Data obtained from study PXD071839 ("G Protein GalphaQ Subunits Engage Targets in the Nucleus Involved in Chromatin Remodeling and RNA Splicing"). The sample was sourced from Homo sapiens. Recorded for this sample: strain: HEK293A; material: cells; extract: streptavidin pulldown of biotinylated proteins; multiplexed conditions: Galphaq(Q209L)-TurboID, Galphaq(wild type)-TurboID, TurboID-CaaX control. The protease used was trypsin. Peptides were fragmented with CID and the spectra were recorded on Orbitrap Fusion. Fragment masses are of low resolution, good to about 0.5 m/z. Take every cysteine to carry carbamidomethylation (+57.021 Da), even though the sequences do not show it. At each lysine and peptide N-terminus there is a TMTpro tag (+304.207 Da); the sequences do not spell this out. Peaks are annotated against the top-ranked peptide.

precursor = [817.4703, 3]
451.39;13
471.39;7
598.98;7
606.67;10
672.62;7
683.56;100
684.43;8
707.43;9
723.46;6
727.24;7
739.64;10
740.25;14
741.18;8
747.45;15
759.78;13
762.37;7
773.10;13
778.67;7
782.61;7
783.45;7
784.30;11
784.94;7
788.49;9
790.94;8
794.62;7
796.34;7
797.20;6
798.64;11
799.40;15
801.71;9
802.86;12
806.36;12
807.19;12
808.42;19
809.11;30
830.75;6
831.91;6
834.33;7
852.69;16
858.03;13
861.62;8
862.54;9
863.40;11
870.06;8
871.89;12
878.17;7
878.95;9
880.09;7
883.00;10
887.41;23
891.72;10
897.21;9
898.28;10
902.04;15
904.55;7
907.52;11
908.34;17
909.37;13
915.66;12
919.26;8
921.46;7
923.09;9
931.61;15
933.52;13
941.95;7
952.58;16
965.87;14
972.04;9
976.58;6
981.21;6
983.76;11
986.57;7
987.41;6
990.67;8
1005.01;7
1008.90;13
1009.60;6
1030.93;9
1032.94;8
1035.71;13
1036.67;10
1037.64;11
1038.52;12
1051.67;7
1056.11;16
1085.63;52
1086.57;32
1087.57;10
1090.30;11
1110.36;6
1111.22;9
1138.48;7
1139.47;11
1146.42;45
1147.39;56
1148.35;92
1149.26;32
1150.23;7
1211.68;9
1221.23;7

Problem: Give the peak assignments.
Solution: 683.56 [b6²⁺], 1085.63 [y10], 1086.57 [y10 isotope], 887.41 [y8], 852.69 [y12²⁺], 747.45 [b4], 1008.90 [b13²⁺ or y15²⁺], 933.52 [b5], 759.78 [y11²⁺], 1090.30 [b14²⁺], 782.61 [b8²⁺]

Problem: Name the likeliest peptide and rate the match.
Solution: {"ELSLWKPTGPANIYPR": "99%"}